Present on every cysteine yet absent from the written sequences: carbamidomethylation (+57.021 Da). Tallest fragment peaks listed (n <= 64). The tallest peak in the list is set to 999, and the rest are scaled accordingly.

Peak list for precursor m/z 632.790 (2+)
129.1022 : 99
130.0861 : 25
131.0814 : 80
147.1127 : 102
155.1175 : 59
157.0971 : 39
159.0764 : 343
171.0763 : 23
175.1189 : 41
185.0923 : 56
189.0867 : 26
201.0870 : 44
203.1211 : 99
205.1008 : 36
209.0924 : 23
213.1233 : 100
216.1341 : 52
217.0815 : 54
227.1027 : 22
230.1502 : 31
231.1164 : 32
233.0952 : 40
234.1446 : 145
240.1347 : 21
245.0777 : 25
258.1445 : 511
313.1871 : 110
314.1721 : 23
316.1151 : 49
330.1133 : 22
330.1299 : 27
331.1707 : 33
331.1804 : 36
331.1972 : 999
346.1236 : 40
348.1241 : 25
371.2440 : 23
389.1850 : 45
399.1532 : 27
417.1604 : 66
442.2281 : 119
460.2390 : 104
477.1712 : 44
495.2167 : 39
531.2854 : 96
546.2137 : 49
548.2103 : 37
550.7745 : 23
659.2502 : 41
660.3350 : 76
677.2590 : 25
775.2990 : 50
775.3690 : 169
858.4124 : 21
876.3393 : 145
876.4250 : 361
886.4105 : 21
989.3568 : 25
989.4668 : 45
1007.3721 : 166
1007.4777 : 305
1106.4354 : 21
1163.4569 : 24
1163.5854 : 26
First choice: TGVMTDEAEPSK
Confidence: very strong
Could also be: none found
Backbone bonds with an ion: 7 of 11; Species: Homo sapiens; Order not fixed by the main ion series: T1-G2, T5-A8
Interpreted peaks: 129.1022 = y1-H2O; 130.0861 = y1-NH3; 131.0814 = a2; 147.1127 = y1; 157.0971 = GV internal; 159.0764 = b2; 185.0923 = PS internal; 189.0867 = TD-CO internal; 201.0870 = EA internal; 203.1211 = VM-CO internal; 205.1008 = MT-CO internal; 209.0924 = EP-H2O internal; 216.1341 = y2-H2O; 217.0815 = TD internal; 227.1027 = EP internal; 230.1502 = a3; 231.1164 = VM internal; 233.0952 = MT internal; 234.1446 = y2; 240.1347 = b3-H2O; 245.0777 = DE internal; 258.1445 = b3; 313.1871 = y3-H2O; 314.1721 = y3-NH3; 316.1151 = DEA internal; 330.1133 = MTD-H2O internal; 330.1299 = EAE internal; 331.1972 = y3; 346.1236 = TDE internal; 348.1241 = MTD internal; 389.1850 = b4; 417.1604 = TDEA internal; 442.2281 = y4-H2O; 460.2390 = y4; 495.2167 = y9-H2O²⁺

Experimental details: Source organism: Homo sapiens. The sample: clinical group: histologically normal; time: adult; material: adrenal gland; extract: SDS-PAGE gel protein fractionation; method: gel fractionation, LTQ Orbitrap Elite; fraction: 02. MS/MS fragmentation: HCD.